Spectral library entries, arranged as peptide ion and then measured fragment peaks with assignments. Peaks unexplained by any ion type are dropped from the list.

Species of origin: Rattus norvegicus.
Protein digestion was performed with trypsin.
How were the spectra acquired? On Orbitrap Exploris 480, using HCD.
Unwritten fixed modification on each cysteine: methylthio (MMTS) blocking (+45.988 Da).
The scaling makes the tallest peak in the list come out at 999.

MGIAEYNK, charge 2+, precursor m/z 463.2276
129.102 ... 327 "y_1-H2O"
130.086 ... 81 "y_1-NH3"
136.076 ... 102 "imm Y"
143.118 ... 97 "int. GI-CO"
147.113 ... 165 "y_1"
157.134 ... 28 "int. IA-CO"
161.074 ... 122 "a_2"
171.113 ... 50 "int. GI"
173.092 ... 44 "int. AE-CO"
185.129 ... 30 "int. IA"
189.069 ... 464 "b_2"
201.087 ... 101 "int. AE"
242.151 ... 54 "int. GIA"
244.130 ... 53 "y_2-NH3"
261.156 ... 324 "y_2"
274.158 ... 35 "a_3"
278.114 ... 58 "int. YN"
302.153 ... 120 "b_3"
314.171 ... 32 "int. IAE"
364.150 ... 64 "int. AEY"
369.198 ... 29 "y_6++"
371.193 ... 85 "int. GIAE"
389.189 ... 25 "y_7-NH3++"
407.195 ... 53 "y_3-NH3"
424.218 ... 304 "y_3"
478.194 ... 31 "int. AEYN"
535.253 ... 79 "y_4-H2O"
553.261 ... 234 "y_4"
624.298 ... 892 "y_5"
665.294 ... 60 "b_6"
737.383 ... 217 "y_6"
777.384 ... 38 "y_7-NH3"
794.403 ... 999 "y_7"
Confidence in the match: 0.99

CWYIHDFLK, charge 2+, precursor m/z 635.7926
110.071 ... 386 "imm H"
120.081 ... 687 "imm F"
129.102 ... 469 "y_1-H2O"
130.086 ... 398 "y_1-NH3"
136.076 ... 894 "imm Y"
147.113 ... 683 "y_1"
159.092 ... 241 "imm W"
308.088 ... 992 "a_2"
336.083 ... 999 "b_2"
522.294 ... 208 "y_4"
659.351 ... 686 "y_5"
772.434 ... 514 "y_6"
935.500 ... 989 "y_7"
Confidence in the match: 0.99

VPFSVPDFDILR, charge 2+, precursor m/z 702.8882
120.081 ... 796 "imm F"
169.134 ... 150 "a_2"
175.119 ... 244 "y_1"
197.128 ... 190 "b_2"
314.151 ... 67 "int. PFS-H2O"
332.162 ... 137 "int. PFS"
403.233 ... 210 "a_4"
413.218 ... 213 "b_4-H2O"
431.230 ... 162 "b_4"
512.294 ... 106 "b_5-H2O"
653.352 ... 89 "y_11++"
663.384 ... 98 "y_5"
778.413 ... 217 "y_6"
875.463 ... 999 "y_7"
974.530 ... 123 "y_8"
1061.567 ... 337 "y_9"
1208.629 ... 213 "y_10"
Confidence in the match: 0.90

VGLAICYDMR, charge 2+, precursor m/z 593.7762
129.102 ... 88 "a_2"
136.076 ... 90 "imm Y"
143.118 ... 108 "int. GL-CO"
157.097 ... 172 "b_2"
157.134 ... 144 "int. LA-CO"
171.113 ... 120 "int. GL"
175.119 ... 120 "y_1"
185.129 ... 127 "int. LA"
242.150 ... 214 "int. GLA"
263.089 ... 30 "int. IC"
270.181 ... 423 "b_3"
306.159 ... 670 "y_2"
313.223 ... 169 "a_4"
341.218 ... 235 "b_4"
355.235 ... 45 "int. GLAI"
404.162 ... 24 "y_3-NH3"
421.186 ... 25 "y_3"
428.094 ... 46 "int. CYD"
454.302 ... 25 "b_5"
584.248 ... 166 "y_4"
584.771 ... 28 "precursor-H2O++"
585.265 ... 47 "precursor-NH3++"
733.246 ... 999 "y_5"
766.354 ... 362 "b_7"
846.329 ... 845 "y_6"
917.366 ... 912 "y_7"
1030.457 ... 119 "y_8"
1087.475 ... 426 "y_9"
Confidence in the match: 0.99